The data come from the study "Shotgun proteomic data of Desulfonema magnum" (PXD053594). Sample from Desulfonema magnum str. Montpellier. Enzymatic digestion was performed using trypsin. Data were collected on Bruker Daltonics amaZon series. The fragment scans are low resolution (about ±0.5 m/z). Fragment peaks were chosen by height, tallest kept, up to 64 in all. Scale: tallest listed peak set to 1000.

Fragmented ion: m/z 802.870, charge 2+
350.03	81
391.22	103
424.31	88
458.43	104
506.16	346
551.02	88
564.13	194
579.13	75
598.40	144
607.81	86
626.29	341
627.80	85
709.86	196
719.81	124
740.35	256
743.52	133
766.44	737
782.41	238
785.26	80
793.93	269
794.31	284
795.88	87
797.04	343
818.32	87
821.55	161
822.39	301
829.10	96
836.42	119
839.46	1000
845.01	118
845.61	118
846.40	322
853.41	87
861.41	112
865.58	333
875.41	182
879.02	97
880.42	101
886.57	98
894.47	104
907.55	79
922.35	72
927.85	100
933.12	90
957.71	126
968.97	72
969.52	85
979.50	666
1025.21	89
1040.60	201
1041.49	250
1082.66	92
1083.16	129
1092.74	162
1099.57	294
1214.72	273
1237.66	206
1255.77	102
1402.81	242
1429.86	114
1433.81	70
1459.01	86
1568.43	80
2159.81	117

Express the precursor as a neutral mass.
Taking the proton mass 1.00728 off the m/z and then multiplying by 2 gives 1603.725 Da.

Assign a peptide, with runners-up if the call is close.
SDFYINVFLDDEK (confident)

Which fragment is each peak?
839.46 is b7+, 766.44 is y6+, 979.50 is y8+, 506.16 is y4+, 626.29 is b5+, 865.58 is y7+, 822.39 is b7-NH3+, 1099.57 is b9+, 1214.72 is b10+, 793.93 is precursor-H2O++, 740.35 is b6+, 1402.81 is y11+, 1237.66 is y10-H2O+, 1092.74 is y9+, 598.40 is a5+, 391.22 is y3+, 1255.77 is y10+, 1082.66 is b9-NH3+, 424.31 is y7-H2O++, 969.52 is b8-NH3+

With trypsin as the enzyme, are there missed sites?
None present.

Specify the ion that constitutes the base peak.
Ion: b7+. m/z: 839.46. Corresponds to the first 7 residues (SDFYINV), charge 1+.